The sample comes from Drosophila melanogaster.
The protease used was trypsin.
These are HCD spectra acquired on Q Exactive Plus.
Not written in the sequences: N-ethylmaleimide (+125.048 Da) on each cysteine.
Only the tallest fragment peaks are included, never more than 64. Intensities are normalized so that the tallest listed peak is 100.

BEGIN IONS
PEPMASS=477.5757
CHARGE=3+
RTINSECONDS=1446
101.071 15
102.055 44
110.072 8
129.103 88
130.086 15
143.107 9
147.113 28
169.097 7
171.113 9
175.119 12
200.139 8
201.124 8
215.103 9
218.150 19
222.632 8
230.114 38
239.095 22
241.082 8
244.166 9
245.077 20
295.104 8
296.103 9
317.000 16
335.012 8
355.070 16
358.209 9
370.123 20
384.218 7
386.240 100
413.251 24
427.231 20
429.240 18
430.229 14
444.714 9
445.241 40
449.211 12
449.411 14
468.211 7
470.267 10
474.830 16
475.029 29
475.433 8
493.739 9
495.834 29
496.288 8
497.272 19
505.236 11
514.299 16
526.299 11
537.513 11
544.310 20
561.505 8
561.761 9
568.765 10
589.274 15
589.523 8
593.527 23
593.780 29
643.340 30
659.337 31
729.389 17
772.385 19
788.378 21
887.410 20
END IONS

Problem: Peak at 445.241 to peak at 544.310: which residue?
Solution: It works out to 99.069, which fits valine (V) (residue mass 99.068).

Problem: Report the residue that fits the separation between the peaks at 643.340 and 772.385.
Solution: Taking the difference yields 129.045, in agreement with glutamate (E), residue mass 129.043.

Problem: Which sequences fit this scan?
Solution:
1. KASASVDEEQPAAK - 99%

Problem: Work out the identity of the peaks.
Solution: 147.113 y1; 218.150 y2; 386.240 y4; 514.299 y5; 643.340 y6; 772.385 y7; 887.410 y8; 493.739 y9²⁺; 200.139 b2; 358.209 b4; 445.241 b5; 544.310 b6; 659.337 b7; 788.378 b8; 129.103 y1-H2O; 130.086 y1-NH3; 201.124 y2-NH3; 497.272 y5-NH3; 427.231 b5-H2O; 526.299 b6-H2O; 230.114 internal ASA; 101.071 imm Q; 102.055 imm E

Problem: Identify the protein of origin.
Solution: Titin (clone 1.14, B7Z0I8), residues 3072 to 3085; number of other genes with the same peptide: 1.

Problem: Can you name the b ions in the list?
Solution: b2, b4, b5, b6, b7 and b8.